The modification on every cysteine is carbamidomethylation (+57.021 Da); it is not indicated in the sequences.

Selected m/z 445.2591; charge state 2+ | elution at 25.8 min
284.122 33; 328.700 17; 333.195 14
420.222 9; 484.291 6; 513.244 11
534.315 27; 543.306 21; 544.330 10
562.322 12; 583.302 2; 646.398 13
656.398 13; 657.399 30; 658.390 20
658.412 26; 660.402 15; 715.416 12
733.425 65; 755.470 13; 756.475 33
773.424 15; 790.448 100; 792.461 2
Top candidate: VGSIISWK
Reliability: high, 99%
Other candidates: none close
Modified residues: none
Formula: C42H68N10O11
Mass error: -3.7 ppm
Explained intensity: 44%
Cleavages seen: 5 of 7
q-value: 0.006
Neutral mass: 888.504 Da
Residues the ladder does not order: W7-K8
Annotated peaks: 333.195 [y_2] | 420.222 [y_3] | 646.398 [y_5] | 715.416 [y_6-H2O] | 733.425 [y_6] | 773.424 [y_7-NH3] | 790.448 [y_7]

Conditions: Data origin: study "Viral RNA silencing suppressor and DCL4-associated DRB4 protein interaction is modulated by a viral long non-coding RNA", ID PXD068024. Material from Nicotiana benthamiana was analysed. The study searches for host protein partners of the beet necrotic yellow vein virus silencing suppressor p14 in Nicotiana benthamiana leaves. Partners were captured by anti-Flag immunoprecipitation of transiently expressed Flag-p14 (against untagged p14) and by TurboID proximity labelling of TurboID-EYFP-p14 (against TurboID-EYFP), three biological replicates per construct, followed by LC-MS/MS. Experimental condition: material: leaf; treatment: TurboID-EYFP-p14 (bait); extract: streptavidin enrichment of biotinylated proteins; dose: 200 µM biotin; time: 40 h post-infiltration plus 6 h biotin; method: timsTOF Pro 2, DDA. Protein digestion was performed with trypsin.